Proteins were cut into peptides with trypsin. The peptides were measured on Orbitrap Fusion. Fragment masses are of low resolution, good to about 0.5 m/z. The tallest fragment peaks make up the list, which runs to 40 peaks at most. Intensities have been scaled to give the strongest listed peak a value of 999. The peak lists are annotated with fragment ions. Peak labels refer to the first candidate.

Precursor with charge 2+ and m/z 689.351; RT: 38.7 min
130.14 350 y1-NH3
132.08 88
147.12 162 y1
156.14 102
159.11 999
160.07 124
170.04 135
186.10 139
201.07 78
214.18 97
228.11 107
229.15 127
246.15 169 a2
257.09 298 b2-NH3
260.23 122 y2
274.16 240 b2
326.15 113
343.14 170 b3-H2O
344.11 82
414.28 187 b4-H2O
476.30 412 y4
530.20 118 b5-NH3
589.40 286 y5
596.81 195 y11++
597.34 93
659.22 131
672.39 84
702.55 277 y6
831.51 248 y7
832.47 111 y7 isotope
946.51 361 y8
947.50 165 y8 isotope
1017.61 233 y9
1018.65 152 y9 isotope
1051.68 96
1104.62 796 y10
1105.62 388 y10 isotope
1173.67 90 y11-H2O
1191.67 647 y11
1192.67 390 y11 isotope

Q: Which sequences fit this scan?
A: {"WSSADELLSEIK": "99%"}

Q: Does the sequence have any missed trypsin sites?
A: It has none.

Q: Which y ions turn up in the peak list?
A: y1, y2, y4, y5, y6, y7, y8, y9, y10 and y11.